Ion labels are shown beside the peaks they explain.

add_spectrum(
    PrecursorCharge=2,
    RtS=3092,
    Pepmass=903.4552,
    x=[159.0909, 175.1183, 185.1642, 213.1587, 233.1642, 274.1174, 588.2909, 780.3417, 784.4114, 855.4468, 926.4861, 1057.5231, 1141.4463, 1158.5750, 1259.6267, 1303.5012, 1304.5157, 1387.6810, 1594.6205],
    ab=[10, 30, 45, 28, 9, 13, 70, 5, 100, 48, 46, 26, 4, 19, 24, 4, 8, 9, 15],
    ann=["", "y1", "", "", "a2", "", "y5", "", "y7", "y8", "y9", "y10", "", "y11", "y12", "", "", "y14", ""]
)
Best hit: FLGTGATTMAAPVPGC(cam)VR (prob. 99%)
PTMs: carbamidomethylation on C16; Molecular formula: C78H128N22O23S2; Calculated monoisotopic mass: 1804.8964 Da; Matched intensity: 74%; Bonds covered: 9 of 17; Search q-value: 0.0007; Measured neutral mass: 1804.896 Da; Order taken from the database: F1-T4, G5-A6, P12-V13, P14-V17

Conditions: Proteins were subjected to digestion with trypsin. The peptides were measured on Q Exactive HF.